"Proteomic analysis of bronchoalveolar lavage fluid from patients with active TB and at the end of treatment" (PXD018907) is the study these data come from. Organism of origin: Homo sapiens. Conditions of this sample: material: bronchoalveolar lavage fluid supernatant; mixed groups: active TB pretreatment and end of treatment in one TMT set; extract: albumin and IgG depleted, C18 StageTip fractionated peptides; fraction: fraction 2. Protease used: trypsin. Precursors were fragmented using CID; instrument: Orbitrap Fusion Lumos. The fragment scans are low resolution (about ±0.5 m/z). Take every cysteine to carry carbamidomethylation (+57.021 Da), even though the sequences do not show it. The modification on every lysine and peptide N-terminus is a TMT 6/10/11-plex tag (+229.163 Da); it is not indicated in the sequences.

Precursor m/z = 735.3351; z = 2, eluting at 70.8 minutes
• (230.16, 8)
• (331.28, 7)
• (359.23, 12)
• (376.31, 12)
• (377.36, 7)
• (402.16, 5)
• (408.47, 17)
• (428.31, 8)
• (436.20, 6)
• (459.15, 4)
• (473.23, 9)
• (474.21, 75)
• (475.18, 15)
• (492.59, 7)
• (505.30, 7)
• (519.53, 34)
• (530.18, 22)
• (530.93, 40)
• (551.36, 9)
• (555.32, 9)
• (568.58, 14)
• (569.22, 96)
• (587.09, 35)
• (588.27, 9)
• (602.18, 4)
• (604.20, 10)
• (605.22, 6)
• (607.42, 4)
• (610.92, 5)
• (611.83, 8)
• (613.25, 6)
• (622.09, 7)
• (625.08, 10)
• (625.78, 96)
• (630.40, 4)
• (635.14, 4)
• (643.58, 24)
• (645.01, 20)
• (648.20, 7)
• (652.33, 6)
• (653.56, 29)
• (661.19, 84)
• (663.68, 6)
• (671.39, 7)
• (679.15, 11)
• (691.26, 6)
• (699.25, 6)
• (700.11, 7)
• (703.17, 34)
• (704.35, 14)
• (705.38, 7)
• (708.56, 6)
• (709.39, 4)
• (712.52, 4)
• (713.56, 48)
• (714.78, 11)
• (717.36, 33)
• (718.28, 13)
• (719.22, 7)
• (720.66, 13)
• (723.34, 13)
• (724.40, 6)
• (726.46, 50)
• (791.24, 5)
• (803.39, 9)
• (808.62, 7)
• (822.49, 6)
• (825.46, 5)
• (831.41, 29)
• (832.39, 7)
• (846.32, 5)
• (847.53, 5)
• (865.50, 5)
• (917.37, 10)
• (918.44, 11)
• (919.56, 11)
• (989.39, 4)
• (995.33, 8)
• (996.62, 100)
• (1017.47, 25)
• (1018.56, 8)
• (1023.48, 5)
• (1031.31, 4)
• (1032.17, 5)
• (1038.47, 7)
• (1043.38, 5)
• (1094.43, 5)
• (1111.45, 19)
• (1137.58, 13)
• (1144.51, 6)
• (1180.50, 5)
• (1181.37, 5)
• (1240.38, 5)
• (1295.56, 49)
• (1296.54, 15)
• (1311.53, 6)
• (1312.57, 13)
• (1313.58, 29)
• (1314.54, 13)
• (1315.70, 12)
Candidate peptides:
- EDGGGWWYN(deam)R	very high, 98%
PTMs: deamidation on N9
Chemical formula: C64[13C]4H89N16[15N]O20
Precursor mass error: -1.2 ppm
Matched intensity: 29%
Protein: Fibrinogen beta chain (FGB, P02675)
Taxon: Homo sapiens
Neutral mass: 1468.656 Da
Order taken from the database: none
What each peak is: y5+ = 825.46, y8+ +GGG = 996.62, y9+ +D = 1111.45, b1+ +E = 359.23, b2+ +D = 474.21, b4+ +GG = 588.27, b6+ +GW = 831.41, b7+ +W = 1017.47, b8+ +Y = 1180.50, b9+ +N(deam) = 1295.56, y3-NH3+ = 436.20, y9-NH3+ = 1094.43, a1+ = 331.28, a6+ = 803.39, precursor-H2O++ = 726.46, b2+ iso1 = 475.18, b6+ iso1 = 832.39, b7+ iso1 = 1018.56, b8+ iso1 = 1181.37, b9+ iso1 = 1296.54